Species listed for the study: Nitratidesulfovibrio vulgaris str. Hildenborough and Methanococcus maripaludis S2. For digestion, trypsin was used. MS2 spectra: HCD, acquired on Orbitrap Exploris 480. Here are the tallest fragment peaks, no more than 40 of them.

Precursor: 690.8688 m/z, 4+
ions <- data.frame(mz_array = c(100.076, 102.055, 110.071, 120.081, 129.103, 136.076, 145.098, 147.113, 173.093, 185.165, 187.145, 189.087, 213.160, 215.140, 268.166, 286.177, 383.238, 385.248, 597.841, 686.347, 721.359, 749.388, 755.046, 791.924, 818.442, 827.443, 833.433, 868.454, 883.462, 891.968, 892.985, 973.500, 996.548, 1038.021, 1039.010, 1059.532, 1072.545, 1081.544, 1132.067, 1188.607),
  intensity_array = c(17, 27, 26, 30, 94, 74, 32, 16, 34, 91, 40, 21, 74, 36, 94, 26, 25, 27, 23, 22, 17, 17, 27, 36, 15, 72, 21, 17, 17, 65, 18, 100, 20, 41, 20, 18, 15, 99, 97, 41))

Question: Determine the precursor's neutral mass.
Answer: M = (m/z − 1.00728) × 4 = 2759.446 Da.

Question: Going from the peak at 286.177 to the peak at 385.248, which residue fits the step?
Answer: Gap 99.071: valine (V), residue mass 99.068.

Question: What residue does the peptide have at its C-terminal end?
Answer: Lysine, K.

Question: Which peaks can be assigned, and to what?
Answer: [(147.113, "y(1)"), (383.238, "y(3)"), (868.454, "y(7)"), (996.548, "y(8)"), (791.924, "y(13)^2"), (827.443, "y(14)^2"), (891.968, "y(15)^2"), (973.500, "y(16)^2"), (1038.021, "y(17)^2"), (1081.544, "y(18)^2"), (721.359, "y(18)^3"), (755.046, "y(19)^3"), (1188.607, "y(20)^2"), (173.093, "b(2)"), (286.177, "b(3)"), (385.248, "b(4)"), (129.103, "y(1)-H2O"), (818.442, "y(14)-H2O^2"), (883.462, "y(15)-NH3^2"), (1072.545, "y(18)-H2O^2"), (268.166, "b(3)-H2O"), (145.098, "a(2)"), (185.165, "internal IV-CO"), (187.145, "internal TI-CO"), (189.087, "internal TS"), (213.160, "internal IV"), (215.140, "internal TI"), (102.055, "Imm-E"), (110.071, "Imm-H"), (136.076, "Imm-Y")]

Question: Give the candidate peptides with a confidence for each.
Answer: ATIVLTSEYEASEELKKELQDHVK - 0.99

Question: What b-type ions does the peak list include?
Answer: b2, b3 and b4.

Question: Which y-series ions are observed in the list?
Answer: y1, y3, y7, y8, y13, y14, y15, y16, y17, y18, y19 and y20.

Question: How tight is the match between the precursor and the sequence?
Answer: The theoretical m/z is 690.8630, which gives an error of +8.4 ppm.